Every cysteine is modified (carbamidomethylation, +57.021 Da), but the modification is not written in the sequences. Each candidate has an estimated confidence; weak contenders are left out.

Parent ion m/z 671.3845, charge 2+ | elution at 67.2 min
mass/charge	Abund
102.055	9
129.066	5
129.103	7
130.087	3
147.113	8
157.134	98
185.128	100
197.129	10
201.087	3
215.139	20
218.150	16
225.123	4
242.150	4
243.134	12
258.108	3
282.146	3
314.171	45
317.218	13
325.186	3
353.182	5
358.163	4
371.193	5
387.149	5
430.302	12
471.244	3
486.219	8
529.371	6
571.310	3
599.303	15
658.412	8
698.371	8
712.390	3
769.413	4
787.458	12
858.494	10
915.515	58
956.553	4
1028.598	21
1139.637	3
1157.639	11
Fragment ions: 147.113: y1; 218.150: y2; 317.218: y3; 430.302: y4; 529.371: y5; 658.412: y6; 787.458: y7; 858.494: y8; 915.515: y9; 1028.598: y10; 1157.639: y11; 185.128: b2; 314.171: b3; 129.103: y1-H2O; 130.087: y1-NH3; 1139.637: y11-H2O; 157.134: a2; 129.066: int(GA); 201.087: int(AE); 215.139: int(LE-CO); 225.123: int(LE-H2O); 242.150: int(IGA); 243.134: int(LE); 258.108: int(GAE); 358.163: int(EEV); 371.193: int(EIGA); 387.149: int(GAEE); 471.244: int(EEVL); 102.055: immonium E
Match: ALEIGAEEVLVAK
Estimated confidence: 99%
Modified residues: none | Monoisotopic mass: 1340.7551 Da | Intensity explained: 88% | Bond coverage: 11 of 12 | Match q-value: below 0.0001 | Precursor neutral mass: 1340.754 Da | Order not fixed by the main ion series: A1-L2

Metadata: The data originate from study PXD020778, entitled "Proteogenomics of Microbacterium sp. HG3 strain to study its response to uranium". organism=Microbacterium sp. The sample: strain: HG3. The peptides result from digestion with trypsin. Instrument | Q Exactive HF.